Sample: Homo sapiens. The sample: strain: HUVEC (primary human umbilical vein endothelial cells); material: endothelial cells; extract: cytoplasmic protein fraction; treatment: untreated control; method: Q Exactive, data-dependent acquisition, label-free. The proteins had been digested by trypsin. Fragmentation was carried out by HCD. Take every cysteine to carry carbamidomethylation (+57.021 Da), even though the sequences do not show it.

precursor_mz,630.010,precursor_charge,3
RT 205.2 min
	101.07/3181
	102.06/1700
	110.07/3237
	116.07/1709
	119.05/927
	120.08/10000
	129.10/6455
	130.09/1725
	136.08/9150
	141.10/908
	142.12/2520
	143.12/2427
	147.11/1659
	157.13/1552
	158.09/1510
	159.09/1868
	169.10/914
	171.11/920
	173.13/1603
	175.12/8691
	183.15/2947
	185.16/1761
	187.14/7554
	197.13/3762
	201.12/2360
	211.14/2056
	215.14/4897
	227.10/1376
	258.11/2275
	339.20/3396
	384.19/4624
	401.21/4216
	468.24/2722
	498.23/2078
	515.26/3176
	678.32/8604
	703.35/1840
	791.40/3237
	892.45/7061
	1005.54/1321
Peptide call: ITISPLQELTLYNPER at M+1
Confidence: 60%
Alternative assignments: ITISPLQ[Deamidated]ELTLYNPER (25%)
Protein: Insulin-like growth factor 2 mRNA-binding protein 3 (IGF2BP3, O00425); Position in protein: 310-325; Organism: Homo sapiens; Measured neutral mass: 1887.008 Da (M+1 peak)
Peaks accounted for under the best match: y1 +R = 175.12; y3 +PE = 401.21; y4 +N = 515.26; y5 +Y = 678.32; y6 +L = 791.40; y7 +T = 892.45; y8 +L = 1005.54; b2 +IT = 215.14; y1-NH3 = 158.09; y3-NH3 = 384.19; y4-NH3 = 498.23; b2-H2O = 197.13; a2 = 187.14; internal IS-CO = 173.13; internal PL-CO = 183.15; internal IS = 201.12; internal PL = 211.14; internal PE = 227.10; internal QE = 258.11; internal PLQ = 339.20; internal PLQE = 468.24; imm. Q = 101.07; imm. E = 102.06; imm. Y = 136.08